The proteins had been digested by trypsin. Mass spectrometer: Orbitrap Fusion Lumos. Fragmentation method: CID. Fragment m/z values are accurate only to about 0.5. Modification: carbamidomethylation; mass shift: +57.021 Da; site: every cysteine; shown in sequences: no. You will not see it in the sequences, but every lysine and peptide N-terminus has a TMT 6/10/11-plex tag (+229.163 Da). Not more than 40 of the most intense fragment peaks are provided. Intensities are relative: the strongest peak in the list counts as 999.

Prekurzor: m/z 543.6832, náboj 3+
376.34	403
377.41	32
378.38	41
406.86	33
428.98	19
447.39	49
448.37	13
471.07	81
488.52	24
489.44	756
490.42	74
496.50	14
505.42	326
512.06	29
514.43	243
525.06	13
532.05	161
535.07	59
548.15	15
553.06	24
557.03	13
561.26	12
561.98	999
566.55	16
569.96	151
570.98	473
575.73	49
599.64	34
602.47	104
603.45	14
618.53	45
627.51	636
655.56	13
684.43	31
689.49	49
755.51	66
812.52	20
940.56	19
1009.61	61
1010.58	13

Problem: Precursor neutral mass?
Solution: (m/z − 1.00728) × 3 = 1628.028 Da.

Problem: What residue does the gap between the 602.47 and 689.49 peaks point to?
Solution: The peaks are 87.02 apart, matching serine (S) with residue mass 87.03.

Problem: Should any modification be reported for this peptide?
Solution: Negative.

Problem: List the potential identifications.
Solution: LVELAGQSLLK, probability 0.99

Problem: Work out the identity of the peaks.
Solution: y1 = 376.34; y1 isotope = 377.41; b5++ = 378.38; b6++ = 406.86; b7++ = 471.07; y2 = 489.44; y2 isotope = 490.42; b8-H2O++ = 505.42; b8++ = 514.43; b9-H2O++ = 561.98; b9++ = 570.98; y3 = 602.47; y3 isotope = 603.45; b10-H2O++ = 618.53; b10++ = 627.51; b4 = 684.43; y4 = 689.49; b5 = 755.51; b6 = 812.52; b7 = 940.56; b8-H2O = 1009.61